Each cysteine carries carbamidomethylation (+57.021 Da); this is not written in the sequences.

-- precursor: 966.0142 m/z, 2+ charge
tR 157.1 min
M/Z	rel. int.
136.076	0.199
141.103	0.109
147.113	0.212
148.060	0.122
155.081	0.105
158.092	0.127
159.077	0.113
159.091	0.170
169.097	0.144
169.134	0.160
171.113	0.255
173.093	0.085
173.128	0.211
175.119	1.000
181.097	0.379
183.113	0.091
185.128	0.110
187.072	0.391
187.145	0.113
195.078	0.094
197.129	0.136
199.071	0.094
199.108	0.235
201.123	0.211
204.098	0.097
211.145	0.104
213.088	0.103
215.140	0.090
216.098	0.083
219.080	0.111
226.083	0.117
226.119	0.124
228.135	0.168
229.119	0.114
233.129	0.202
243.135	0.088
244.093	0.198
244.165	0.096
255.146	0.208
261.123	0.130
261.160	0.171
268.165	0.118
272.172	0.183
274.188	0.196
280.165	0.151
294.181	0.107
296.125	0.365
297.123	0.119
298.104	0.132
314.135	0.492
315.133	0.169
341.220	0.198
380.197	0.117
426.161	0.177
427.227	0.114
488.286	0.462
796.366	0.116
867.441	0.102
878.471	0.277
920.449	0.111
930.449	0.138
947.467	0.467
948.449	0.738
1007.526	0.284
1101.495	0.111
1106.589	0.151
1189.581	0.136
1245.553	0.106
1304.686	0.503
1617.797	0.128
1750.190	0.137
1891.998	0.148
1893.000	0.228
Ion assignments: 175.119 = y1, 878.471 = y8, 1007.526 = y9, 1106.589 = y10, 1304.686 = y12, 1617.797 = y15, 201.123 = b2, 158.092 = y1-NH3, 183.113 = b2-H2O, 173.128 = a2, 296.125 = int. PTD-H2O, 314.135 = int. PTD
Match: LSIPTDPTVEGTLSPTFR
Match confidence: 90%
Modifications: none | Theoretical neutral mass: 1930.0048 Da | Mass error: +4.7 ppm | Matched intensity: 27% | Bonds covered: 7 of 17 | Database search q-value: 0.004 | Species: Chlamydomonas reinhardtii | Precursor neutral mass: 1930.014 Da | Termini: one end was not made by the enzyme | Order not fixed by the main ion series: L1-S2, P4-D6, P7-T8, G11-F17

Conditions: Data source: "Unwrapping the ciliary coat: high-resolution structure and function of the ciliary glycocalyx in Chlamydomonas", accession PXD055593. The sample is from Chlamydomonas reinhardtii. The sample: strain: M32; genotype: wild type; material: isolated cilia. The protease used was trypsin. Instrument = Q Exactive HF; fragmentation = HCD.